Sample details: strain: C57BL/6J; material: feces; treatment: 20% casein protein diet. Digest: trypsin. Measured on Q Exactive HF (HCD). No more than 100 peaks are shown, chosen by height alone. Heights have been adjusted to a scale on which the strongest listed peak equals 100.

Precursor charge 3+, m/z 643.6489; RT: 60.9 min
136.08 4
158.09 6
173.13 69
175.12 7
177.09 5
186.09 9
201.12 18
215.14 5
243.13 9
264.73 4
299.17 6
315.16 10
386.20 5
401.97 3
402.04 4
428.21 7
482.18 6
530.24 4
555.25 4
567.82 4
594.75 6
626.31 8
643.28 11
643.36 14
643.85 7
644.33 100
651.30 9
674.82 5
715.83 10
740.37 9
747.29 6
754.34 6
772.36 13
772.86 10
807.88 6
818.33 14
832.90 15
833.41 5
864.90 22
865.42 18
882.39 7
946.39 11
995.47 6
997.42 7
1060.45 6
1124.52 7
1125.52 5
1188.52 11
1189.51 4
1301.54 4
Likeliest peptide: TVNALEIELQAQHC[+57.0215]M[+15.9949]R (confident)
PTMs: carbamidomethylation on C14 and oxidation on M15; Elemental formula: C79H133N25O27S2; Error: +0.2 ppm; Intensity explained: 61%; Observed mass: 1927.925 Da; Residues whose order the peaks leave open: T1-V2, Q12-H13, C14-M15
Marked peaks: a2 = 173.13, y14^2+ = 864.90, b2 = 201.12, y14-CH4SO^2+ = 832.90, y6 = 818.33, y12^2+ = 772.36, y7 = 946.39, y9 = 1188.52, y12^2+ isotope = 772.86, y11^2+ = 715.83, b3 = 315.16, y12-CH4SO^2+ = 740.37, y10^2+ = 651.30, internal NA = 186.09, internal LE = 243.13, y7-CH4SO = 882.39, y1 = 175.12, internal NALE = 428.21, y9-CH4SO = 1124.52, internal NAL = 299.17, y9^2+ = 594.75, y1-NH3 = 158.09, y3 = 482.18, y13^2+ = 807.88, y5 = 747.29, y6-CH4SO = 754.34, b4 = 386.20, y9-CH4SO isotope = 1125.52, y14-CH4SO^2+ isotope = 833.41, internal LE-CO = 215.14, y9 isotope = 1189.51, y8^2+ = 530.24